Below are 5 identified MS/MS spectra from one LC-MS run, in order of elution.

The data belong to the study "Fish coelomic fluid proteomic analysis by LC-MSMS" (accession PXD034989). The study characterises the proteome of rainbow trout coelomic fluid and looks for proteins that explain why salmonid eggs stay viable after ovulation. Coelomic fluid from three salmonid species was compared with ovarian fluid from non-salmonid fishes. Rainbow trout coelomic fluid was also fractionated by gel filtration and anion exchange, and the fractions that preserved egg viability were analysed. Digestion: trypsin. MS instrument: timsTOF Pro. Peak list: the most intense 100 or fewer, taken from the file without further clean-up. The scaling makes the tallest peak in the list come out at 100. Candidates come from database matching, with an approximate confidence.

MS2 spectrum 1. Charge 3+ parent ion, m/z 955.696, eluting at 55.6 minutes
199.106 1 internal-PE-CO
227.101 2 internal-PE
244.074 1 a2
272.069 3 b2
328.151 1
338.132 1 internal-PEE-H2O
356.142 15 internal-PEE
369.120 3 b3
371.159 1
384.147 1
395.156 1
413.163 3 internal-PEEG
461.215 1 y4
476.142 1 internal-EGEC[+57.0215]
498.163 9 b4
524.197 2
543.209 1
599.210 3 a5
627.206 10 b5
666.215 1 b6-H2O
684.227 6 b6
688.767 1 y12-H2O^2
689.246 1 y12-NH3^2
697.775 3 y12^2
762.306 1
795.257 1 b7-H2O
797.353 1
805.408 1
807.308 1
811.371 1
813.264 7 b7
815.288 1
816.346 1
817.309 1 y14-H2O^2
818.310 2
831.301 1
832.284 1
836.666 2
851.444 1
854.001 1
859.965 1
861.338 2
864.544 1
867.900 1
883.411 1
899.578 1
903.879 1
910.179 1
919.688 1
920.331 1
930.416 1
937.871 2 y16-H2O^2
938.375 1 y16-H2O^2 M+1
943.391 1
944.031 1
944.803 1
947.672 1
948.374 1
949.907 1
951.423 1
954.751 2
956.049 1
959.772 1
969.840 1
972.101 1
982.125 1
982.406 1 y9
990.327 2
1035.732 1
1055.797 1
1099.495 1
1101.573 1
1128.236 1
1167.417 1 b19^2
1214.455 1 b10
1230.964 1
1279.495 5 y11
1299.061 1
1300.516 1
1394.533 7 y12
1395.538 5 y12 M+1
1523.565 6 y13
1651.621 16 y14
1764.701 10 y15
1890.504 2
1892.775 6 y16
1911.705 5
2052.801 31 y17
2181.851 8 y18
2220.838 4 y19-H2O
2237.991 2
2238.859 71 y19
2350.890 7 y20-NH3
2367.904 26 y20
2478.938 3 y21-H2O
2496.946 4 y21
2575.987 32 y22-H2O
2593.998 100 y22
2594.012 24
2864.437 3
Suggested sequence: [-17.0265]-QC[+57.0215]PEEGEC[+57.0215]QIQEDHC[+57.0215]GDMFAC[+57.0215]GPK
Certainty: confident, 99%
Alternatives: nothing close
Modifications: cyclisation to pyroglutamate on the N-terminus, carbamidomethylation on C2, carbamidomethylation on C8, carbamidomethylation on C15 and carbamidomethylation on C21
Order not shown by the fragments: Q1-C2, H14-C15, G16-F19, C21-K24

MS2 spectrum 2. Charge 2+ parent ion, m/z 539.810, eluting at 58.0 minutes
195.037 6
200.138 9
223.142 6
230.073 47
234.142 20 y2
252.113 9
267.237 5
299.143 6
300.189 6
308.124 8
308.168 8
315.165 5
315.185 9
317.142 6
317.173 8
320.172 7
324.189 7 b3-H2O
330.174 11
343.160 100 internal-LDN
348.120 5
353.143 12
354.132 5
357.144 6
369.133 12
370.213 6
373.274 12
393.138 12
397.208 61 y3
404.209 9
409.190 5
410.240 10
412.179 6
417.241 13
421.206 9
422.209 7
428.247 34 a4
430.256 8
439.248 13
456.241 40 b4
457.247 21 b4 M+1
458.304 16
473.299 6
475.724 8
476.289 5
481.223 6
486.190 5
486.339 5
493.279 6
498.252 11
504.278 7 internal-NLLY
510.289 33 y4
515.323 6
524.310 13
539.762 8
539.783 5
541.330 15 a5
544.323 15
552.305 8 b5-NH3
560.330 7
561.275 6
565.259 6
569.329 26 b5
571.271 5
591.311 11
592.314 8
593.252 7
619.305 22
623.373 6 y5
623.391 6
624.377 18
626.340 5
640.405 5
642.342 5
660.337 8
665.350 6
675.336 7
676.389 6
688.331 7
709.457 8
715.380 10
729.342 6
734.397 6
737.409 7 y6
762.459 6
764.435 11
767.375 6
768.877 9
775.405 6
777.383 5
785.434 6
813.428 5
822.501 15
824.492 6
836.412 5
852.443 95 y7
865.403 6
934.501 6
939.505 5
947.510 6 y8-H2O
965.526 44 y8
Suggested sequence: ILDNLLYSK
Certainty: confident, 99%
Alternatives: nothing close
Modifications: none
Order not shown by the fragments: S8-K9

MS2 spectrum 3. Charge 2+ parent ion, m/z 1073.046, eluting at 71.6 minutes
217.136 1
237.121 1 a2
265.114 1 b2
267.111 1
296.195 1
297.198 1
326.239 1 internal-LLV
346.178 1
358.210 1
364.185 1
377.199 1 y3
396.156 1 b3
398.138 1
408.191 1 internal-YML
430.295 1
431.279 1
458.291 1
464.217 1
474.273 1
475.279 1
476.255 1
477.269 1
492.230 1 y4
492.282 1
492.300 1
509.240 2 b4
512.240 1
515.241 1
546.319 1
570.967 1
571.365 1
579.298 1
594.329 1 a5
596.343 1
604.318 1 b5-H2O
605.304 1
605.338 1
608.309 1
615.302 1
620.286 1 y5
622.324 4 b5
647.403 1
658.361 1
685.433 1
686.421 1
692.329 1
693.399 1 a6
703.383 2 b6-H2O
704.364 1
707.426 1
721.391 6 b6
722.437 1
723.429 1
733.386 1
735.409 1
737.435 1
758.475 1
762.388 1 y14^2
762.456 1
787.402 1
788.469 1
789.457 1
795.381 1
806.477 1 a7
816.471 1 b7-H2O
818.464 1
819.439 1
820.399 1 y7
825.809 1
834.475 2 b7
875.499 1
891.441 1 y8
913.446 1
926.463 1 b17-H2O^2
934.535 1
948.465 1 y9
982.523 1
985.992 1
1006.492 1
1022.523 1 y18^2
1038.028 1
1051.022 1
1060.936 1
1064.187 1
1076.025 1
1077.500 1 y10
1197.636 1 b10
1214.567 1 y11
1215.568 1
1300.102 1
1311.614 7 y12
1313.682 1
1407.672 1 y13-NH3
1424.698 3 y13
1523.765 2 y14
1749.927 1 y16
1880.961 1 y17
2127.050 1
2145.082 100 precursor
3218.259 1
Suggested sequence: TYMLLVLPHEGASLQDTEK
Certainty: probable, 90%
Alternatives: nothing close
Modifications: none
Order not shown by the fragments: S13-L14, T17-K19

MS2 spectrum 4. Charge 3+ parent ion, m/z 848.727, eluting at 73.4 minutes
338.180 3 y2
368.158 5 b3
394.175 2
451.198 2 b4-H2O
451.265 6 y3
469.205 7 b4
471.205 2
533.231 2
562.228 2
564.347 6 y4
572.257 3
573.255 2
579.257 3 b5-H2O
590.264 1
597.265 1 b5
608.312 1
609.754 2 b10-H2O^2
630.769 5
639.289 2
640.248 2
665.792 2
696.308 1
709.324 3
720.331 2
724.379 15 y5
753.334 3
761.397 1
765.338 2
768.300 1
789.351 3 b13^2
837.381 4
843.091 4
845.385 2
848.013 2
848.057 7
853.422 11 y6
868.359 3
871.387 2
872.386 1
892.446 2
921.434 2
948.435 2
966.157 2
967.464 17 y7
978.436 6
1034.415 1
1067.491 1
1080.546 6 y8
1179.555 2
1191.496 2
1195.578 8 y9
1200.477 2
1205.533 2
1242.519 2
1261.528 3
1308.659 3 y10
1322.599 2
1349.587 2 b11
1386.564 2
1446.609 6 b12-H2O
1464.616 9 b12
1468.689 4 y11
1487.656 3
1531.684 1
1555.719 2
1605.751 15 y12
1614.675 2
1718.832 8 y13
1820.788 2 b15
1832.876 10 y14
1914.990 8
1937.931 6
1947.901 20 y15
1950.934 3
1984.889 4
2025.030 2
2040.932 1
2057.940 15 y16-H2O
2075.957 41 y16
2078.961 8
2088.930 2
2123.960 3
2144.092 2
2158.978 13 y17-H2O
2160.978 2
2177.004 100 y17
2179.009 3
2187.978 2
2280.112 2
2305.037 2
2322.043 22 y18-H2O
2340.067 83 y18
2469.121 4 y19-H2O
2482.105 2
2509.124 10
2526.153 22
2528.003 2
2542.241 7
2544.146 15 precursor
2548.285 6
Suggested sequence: GFYTQDNIHC[+57.0215]IDINEC[+57.0215]ILYR
Certainty: confident, 99%
Alternatives: nothing close
Modifications: carbamidomethylation on C10 and carbamidomethylation on C16
Order not shown by the fragments: G1-F2, Y19-R20

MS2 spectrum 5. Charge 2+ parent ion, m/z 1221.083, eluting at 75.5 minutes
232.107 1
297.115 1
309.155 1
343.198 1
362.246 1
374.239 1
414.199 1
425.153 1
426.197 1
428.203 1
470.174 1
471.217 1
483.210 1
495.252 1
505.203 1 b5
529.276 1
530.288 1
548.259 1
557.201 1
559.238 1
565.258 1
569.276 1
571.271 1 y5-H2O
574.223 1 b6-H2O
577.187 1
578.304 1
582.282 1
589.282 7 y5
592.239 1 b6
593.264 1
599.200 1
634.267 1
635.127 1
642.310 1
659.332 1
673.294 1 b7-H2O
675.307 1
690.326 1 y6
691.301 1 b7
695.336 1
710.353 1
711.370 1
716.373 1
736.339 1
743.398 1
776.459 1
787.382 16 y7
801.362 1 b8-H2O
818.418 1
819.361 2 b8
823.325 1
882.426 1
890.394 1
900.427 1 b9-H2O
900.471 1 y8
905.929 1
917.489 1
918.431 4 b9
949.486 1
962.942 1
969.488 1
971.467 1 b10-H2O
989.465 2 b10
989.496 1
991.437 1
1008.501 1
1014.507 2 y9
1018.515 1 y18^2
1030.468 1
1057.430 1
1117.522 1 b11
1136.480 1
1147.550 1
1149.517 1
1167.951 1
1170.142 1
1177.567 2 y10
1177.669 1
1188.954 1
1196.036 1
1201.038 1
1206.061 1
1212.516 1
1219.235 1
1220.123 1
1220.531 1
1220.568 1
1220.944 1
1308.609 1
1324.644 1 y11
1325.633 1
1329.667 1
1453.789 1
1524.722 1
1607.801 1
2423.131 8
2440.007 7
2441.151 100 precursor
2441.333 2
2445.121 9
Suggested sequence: GSTC[+57.0215]VSVQVAQFYNIPTPTEDK
Certainty: probable, 90%
Alternatives: nothing close
Modifications: carbamidomethylation on C4
Order not shown by the fragments: G1-C4, P18-K22